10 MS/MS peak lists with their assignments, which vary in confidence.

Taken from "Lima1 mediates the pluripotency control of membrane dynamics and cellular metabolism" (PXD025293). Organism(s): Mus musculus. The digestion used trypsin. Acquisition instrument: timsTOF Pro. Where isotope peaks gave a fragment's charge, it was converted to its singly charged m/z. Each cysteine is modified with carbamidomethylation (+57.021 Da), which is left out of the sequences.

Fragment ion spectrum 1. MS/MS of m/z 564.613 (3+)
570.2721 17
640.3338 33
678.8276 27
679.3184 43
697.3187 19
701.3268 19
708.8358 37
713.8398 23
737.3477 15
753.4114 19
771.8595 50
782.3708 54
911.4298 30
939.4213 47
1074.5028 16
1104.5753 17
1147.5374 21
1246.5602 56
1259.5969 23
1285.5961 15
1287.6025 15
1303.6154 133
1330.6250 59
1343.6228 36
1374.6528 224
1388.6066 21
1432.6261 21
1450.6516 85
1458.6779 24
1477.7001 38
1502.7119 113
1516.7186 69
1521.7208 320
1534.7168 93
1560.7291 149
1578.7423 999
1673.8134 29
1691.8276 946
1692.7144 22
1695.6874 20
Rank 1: LGFAGVVQEISFGTTK plus a calcium ion in place of two protons (+37.947 Da), site not determined [fairly high]
Species: Mus musculus | Observed mass: 1690.817 Da
Ion assignments: 640.3338 (y6) | 678.8276 (y13-H2O^2) | 679.3184 (y13-NH3^2) | 753.4114 (y7) | 911.4298 (a9) | 939.4213 (b9) | 1285.5961 (y12-H2O) | 1303.6154 (y12) | 1343.6228 (b13) | 1374.6528 (y13) | 1521.7208 (y14) | 1560.7291 (y15-H2O) | 1578.7423 (y15) | 1691.8276 (prec)

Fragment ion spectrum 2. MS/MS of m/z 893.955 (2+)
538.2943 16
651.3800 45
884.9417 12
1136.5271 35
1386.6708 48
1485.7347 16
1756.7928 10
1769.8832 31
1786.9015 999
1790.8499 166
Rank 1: STLVHLGEYQAAVDGAR [fairly high]
Mods: none | Chemical formula: C77H123N23O26 | Calculated mass: 1785.9010 Da | Explained intensity: 85% | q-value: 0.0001 | Observed mass: 1785.895 Da | Order not shown by the fragments: S1-L3, G7-R17
Ion assignments: 538.2943 (b5) | 651.3800 (b6) | 884.9417 (prec-H2O^2) | 1136.5271 (y11) | 1386.6708 (y13) | 1485.7347 (y14) | 1786.9015 (prec)

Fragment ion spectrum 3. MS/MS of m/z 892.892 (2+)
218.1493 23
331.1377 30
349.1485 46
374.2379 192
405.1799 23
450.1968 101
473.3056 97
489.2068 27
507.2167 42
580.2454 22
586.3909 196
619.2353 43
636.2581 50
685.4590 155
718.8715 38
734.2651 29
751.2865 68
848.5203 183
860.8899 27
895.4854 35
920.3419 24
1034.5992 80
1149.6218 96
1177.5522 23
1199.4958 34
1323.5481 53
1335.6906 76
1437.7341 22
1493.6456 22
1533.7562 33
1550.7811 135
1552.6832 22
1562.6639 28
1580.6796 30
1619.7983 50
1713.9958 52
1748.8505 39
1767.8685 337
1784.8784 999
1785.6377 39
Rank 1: DVYHHTFFEM(ox)LGSW [medium]
Observed mass: 1783.769 Da
Ion assignments: 331.1377 (y3-H2O) | 349.1485 (y3) | 860.8899 (prec-CH4SO^2) | 1323.5481 (b10) | 1493.6456 (b12) | 1552.6832 (y12-H2O) | 1562.6639 (b13-H2O) | 1580.6796 (b13)

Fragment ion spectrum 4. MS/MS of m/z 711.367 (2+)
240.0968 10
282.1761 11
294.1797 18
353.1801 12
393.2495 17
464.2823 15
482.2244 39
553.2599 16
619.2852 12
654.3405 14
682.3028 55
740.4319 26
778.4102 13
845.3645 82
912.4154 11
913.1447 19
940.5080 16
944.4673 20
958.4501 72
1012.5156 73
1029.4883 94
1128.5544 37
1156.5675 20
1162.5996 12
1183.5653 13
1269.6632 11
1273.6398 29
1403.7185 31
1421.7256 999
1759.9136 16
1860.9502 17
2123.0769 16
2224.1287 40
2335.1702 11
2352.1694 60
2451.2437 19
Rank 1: QE(-h2o)LEAEYLAVFK [medium] or QELE(-h2o)AEYLAVFK [very low]
Species: Mus musculus | Observed mass: 1420.719 Da
Ion assignments, taking the likeliest candidate: 240.0968 (b2) | 294.1797 (y2) | 353.1801 (b3) | 393.2495 (y3) | 464.2823 (y4) | 482.2244 (b4) | 553.2599 (b5) | 682.3028 (b6) | 740.4319 (y6) | 845.3645 (b7) | 940.5080 (y8) | 958.4501 (b8) | 1029.4883 (b9) | 1128.5544 (b10) | 1421.7256 (prec)

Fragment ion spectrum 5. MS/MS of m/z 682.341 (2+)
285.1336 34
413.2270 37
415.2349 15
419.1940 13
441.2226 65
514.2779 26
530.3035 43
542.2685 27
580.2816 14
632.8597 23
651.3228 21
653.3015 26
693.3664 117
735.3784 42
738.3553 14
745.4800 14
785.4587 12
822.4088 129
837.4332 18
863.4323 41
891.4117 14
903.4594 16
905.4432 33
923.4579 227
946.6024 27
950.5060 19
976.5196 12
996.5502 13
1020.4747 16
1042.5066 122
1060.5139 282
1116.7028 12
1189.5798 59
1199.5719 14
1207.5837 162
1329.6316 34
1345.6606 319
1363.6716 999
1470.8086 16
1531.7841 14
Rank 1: GVFHTEYGALNR [high]
Mods: none | Chemical formula: C61H90N18O18 | Calculated mass: 1362.6680 Da | Explained intensity: 74% | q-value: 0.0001 | Species: Mus musculus | Observed mass: 1362.667 Da | Order not shown by the fragments: G1-V2, G8-R12
Ion assignments: 285.1336 (int FH) | 413.2270 (a4) | 441.2226 (b4) | 514.2779 (a5) | 530.3035 (y5) | 542.2685 (b5) | 653.3015 (b6-H2O) | 693.3664 (y6) | 822.4088 (y7) | 905.4432 (y8-H2O) | 923.4579 (y8) | 1042.5066 (y9-H2O) | 1060.5139 (y9) | 1207.5837 (y10) | 1363.6716 (prec)

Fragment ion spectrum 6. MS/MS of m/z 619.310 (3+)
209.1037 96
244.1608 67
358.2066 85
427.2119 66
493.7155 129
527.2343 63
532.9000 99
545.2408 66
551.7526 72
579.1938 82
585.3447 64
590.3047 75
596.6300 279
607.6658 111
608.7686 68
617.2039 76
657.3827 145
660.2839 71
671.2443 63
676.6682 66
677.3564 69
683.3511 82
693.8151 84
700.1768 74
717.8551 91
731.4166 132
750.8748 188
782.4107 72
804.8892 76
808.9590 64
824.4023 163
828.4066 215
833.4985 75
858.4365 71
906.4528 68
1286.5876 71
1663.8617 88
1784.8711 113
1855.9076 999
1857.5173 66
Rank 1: AHFAWISHQCFLPNK [medium]
Observed mass: 1854.908 Da
Ion assignments: 209.1037 (b2) | 358.2066 (y3) | 427.2119 (b4) | 750.8748 (y12^2) | 824.4023 (y13^2) | 906.4528 (y7) | 1784.8711 (y14) | 1855.9076 (prec)

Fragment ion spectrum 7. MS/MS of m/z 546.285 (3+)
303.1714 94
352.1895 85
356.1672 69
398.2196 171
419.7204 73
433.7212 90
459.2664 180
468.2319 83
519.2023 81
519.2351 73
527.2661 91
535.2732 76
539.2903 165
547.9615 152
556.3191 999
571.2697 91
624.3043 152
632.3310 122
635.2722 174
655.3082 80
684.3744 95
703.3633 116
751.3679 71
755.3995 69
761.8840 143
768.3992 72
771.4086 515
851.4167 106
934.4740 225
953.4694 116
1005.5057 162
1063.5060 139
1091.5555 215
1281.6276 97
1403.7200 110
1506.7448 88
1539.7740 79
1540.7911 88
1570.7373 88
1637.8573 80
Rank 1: PHLFHAYSQPGVQR [high]
Mods: none | Chemical formula: C75H109N23O19 | Calculated mass: 1635.8270 Da | Explained intensity: 63% | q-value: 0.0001 | Species: Mus musculus | Observed mass: 1635.833 Da | Order not shown by the fragments: H2-H5, G11-R14
Ion assignments: 352.1895 (b6^2) | 398.2196 (int HLF) | 433.7212 (b7^2) | 459.2664 (y4) | 468.2319 (b8-H2O^2) | 519.2351 (int FHAY) | 535.2732 (int HLFH) | 539.2903 (y5-NH3) | 556.3191 (y5) | 632.3310 (b5) | 684.3744 (y6) | 703.3633 (b6) | 761.8840 (y13-NH3^2) | 771.4086 (y7) | 934.4740 (y8) | 953.4694 (b8) | 1005.5057 (y9) | 1063.5060 (b9-H2O) | 1539.7740 (y13)

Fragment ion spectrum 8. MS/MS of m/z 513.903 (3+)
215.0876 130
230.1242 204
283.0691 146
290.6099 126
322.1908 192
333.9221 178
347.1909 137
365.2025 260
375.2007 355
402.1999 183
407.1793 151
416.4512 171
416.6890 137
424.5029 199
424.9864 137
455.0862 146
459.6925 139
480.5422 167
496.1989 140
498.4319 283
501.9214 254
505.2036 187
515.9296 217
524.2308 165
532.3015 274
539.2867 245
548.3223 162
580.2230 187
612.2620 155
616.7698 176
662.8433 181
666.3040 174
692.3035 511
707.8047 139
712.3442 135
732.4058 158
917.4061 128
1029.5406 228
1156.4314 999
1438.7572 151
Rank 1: no confident match
Observed mass: 1538.687 Da

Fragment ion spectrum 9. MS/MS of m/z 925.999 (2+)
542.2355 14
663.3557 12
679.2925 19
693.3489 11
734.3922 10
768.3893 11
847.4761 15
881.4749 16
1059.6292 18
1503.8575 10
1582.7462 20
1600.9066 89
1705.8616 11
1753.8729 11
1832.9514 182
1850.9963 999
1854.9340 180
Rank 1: YSPHGHILVLAGFGNLR [fairly high]
Mods: none | Chemical formula: C86H131N25O21 | Calculated mass: 1849.9951 Da | Explained intensity: 73% | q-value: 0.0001 | Species: Mus musculus | Observed mass: 1849.983 Da | Order not shown by the fragments: Y1-S2, H4-G5, L8-V9, G12-R17
Ion assignments: 542.2355 (b5) | 663.3557 (y6) | 679.2925 (b6) | 734.3922 (y7) | 847.4761 (y8) | 1059.6292 (y10) | 1503.8575 (y14) | 1600.9066 (y15) | 1850.9963 (prec)

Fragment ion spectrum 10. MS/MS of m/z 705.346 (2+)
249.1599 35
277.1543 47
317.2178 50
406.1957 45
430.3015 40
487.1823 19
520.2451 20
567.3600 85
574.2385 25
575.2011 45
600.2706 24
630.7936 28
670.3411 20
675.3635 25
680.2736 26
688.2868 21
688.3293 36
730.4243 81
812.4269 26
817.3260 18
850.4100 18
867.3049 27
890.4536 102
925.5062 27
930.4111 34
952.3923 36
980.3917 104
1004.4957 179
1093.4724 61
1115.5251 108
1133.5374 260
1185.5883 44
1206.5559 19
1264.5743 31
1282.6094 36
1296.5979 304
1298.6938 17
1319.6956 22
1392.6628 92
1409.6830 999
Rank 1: LYENCYHILGK [high]
Mods: only the fixed ones | Chemical formula: C64H96N16O18S | Calculated mass: 1408.6809 Da | Explained intensity: 81% | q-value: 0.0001 | Species: Mus musculus | Observed mass: 1408.677 Da | Order not shown by the fragments: G10-K11
Ion assignments: 249.1599 (a2) | 277.1543 (b2) | 317.2178 (y3) | 406.1957 (b3) | 430.3015 (y4) | 567.3600 (y5) | 575.2011 (int NCYH) | 680.2736 (b5) | 730.4243 (y6) | 890.4536 (y7) | 952.3923 (a7) | 980.3917 (b7) | 1004.4957 (y8) | 1093.4724 (b8) | 1115.5251 (y9-H2O) | 1133.5374 (y9) | 1206.5559 (b9) | 1296.5979 (y10) | 1409.6830 (prec)